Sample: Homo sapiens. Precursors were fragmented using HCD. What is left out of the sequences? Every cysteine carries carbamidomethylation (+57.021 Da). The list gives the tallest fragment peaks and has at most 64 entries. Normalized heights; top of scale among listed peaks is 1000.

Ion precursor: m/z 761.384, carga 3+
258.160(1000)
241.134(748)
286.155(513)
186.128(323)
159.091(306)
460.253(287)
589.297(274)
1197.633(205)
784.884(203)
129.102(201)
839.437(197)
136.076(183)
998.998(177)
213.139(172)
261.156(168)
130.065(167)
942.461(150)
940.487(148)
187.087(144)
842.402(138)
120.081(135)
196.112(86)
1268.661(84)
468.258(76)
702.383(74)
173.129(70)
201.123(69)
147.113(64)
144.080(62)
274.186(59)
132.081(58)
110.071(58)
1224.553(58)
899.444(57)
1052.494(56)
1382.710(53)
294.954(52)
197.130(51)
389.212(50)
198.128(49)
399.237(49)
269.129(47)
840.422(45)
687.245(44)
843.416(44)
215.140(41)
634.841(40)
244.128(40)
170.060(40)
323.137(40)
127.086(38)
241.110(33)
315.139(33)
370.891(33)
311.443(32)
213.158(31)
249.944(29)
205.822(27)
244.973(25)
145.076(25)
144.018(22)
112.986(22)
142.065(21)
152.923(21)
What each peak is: 147.11 (y1 +K) | 261.16 (y2 +N) | 389.21 (y3 +Q) | 460.25 (y4 +A) | 589.30 (y5 +E) | 702.38 (y6 +I) | 839.44 (y7 +H) | 940.49 (y8 +T) | 1197.63 (y11 +GSL) | 1268.66 (y12 +A) | 634.84 (y12++) | 1382.71 (y13 +N) | 784.88 (y15++ +GE) | 842.40 (y16++ +D) | 942.46 (y18++ +SI) | 999.00 (y19++ +L) | 286.16 (b2 +WV) | 399.24 (b3 +L) | 129.10 (y1-H2O) | 244.13 (y2-NH3) | 468.26 (b4-H2O) | 258.16 (a2) | 173.13 (internal-LS-CO) | 197.13 (internal-LT-H2O) | 201.12 (internal-LS) | 215.14 (internal-LT) | 110.07 (imm(H)) | 159.09 (imm(W))
Match: WVLSIDGENAGSLTHIEAQNK
Estimated probability: 99%
Modifications: none
Formula: C99H156N28O34
Calculated monoisotopic mass: 2281.1339 Da
Bonds covered: 15 of 20
Protein match: PDZ and LIM domain protein 7 (PDLIM7, Q9NR12)
Organism: Homo sapiens